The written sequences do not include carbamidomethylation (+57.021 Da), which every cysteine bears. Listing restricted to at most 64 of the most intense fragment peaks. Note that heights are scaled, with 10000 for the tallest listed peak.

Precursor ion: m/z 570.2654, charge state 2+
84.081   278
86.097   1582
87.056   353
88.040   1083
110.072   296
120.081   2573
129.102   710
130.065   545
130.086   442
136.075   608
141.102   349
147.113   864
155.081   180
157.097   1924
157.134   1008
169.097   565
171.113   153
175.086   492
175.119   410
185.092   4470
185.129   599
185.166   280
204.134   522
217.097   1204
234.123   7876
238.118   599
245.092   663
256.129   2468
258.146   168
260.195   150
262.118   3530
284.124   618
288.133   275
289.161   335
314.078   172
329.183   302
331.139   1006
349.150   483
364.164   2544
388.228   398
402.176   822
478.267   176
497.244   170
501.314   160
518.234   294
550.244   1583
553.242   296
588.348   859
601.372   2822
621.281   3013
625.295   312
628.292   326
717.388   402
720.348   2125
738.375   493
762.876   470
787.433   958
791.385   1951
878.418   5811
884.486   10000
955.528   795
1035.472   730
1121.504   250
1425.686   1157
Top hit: NFSAVAWCGK [good, 90%]
Theoretical neutral mass: 1138.5230 Da
Error: -5.9 ppm
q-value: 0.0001
Neutral mass: 1138.516 Da
Order not shown by the fragments: N1-F2
Interpreted peaks:
| m/z | ion |
|---|---|
| 84.081 | imm. K-NH3 |
| 87.056 | a1 |
| 120.081 | imm. F |
| 129.102 | y1-H2O |
| 130.086 | y1-NH3 |
| 147.113 | y1 |
| 171.113 | internal AV |
| 204.134 | y2 |
| 234.123 | a2 |
| 245.092 | b2-NH3 |
| 258.146 | internal SAV |
| 262.118 | b2 |
| 329.183 | internal SAVA |
| 331.139 | b3-H2O |
| 349.150 | b3 |
| 364.164 | y3 |
| 402.176 | b4-H2O |
| 550.244 | y4 |
| 621.281 | y5 |
| 720.348 | y6 |
| 791.385 | y7 |
| 878.418 | y8 |

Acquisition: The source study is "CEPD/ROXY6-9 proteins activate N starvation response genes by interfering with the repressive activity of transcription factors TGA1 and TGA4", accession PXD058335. The specimen is from Arabidopsis thaliana. The sample: strain: Col-0; material: root; treatment: biotin 150 µM, 1 h; extract: streptavidin pull-down of biotinylated proteins. The peptides result from digestion with trypsin. For these measurements the instrument was Q Exactive HF. Charge deconvolution was applied to those fragments whose charge was readable.